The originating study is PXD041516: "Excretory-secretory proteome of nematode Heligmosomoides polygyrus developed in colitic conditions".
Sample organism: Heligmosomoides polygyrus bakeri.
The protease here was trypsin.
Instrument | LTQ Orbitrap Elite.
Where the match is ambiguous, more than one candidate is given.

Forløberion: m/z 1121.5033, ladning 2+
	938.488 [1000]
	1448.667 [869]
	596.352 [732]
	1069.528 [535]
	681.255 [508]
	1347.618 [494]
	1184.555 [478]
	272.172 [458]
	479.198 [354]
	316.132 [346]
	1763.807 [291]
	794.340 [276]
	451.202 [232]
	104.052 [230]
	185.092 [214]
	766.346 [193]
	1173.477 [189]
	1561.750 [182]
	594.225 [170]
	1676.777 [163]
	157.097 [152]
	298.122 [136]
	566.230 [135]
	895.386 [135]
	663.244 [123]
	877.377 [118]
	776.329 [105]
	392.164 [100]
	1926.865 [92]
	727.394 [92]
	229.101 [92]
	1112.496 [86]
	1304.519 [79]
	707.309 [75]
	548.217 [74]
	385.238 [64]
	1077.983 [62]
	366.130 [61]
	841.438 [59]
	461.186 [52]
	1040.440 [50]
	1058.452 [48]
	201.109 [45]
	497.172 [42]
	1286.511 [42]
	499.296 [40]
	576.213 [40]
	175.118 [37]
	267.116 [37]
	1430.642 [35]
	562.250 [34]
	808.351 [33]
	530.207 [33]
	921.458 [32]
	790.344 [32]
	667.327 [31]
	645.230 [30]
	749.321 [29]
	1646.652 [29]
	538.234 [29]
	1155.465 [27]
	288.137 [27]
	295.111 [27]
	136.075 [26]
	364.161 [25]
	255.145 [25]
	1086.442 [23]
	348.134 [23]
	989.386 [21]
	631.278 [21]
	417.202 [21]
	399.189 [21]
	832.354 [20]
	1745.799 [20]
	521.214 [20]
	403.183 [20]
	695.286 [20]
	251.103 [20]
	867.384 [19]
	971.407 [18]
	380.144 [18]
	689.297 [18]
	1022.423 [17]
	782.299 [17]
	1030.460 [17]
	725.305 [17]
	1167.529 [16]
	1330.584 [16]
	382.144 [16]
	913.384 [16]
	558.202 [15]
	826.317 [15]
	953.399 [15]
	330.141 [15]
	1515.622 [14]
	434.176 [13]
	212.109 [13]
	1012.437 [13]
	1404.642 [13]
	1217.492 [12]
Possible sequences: {"SPMYSDITYDMPNMPNIPR": "99%"}
Formula: C97H148N24O31S3; Precursor error: +0.7 ppm; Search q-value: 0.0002; From protein: PHA domain (php-1, G3C8V5); Residues: 98-116; Protein's organism: Heligmosomoides polygyrus; Observed mass: 2240.992 Da; Peptide ends: one end was not made by the enzyme; Order taken from the database: N16-I17
Peaks accounted for:
y1: 175.118
y2: 272.172
y4: 499.296
y5: 596.352
y6: 727.394
y7: 841.438
y8: 938.488
y9: 1069.528
y10: 1184.555
y11: 1347.618
y12: 1448.667
y13: 1561.750
y14: 1676.777
y15: 1763.807
y16: 1926.865
y18^2: 1077.983
b2: 185.092
b3: 316.132
b4: 479.198
b5: 566.230
b6: 681.255
b7: 794.340
b8: 895.386
b9: 1058.452
b10: 1173.477
b11: 1304.519
b13: 1515.622
b14: 1646.652
y2-NH3: 255.145
y8-NH3: 921.458
y10-NH3: 1167.529
y11-NH3: 1330.584
y12-H2O: 1430.642
y15-H2O: 1745.799
b3-H2O: 298.122
b4-H2O: 461.186
b5-H2O: 548.217
b6-H2O: 663.244
b7-H2O: 776.329
b8-H2O: 877.377
b9-H2O: 1040.440
b10-H2O: 1155.465
b11-H2O: 1286.511
a2: 157.097
a3: 288.137
a4: 451.202
a5: 538.234
a7: 766.346
a9: 1030.460
precursor-H2O^2: 1112.496
internal PM: 229.101
internal YS: 251.103
internal MY-CO: 267.116
internal MY: 295.111
internal YSD: 366.130
internal TYD: 380.144
internal MYS: 382.144
internal PMY: 392.164
internal MYSD: 497.172
internal PMYSD: 594.225
internal PNMPNI: 667.327
internal PMYSDI: 707.309
M immonium: 104.052
Y immonium: 136.075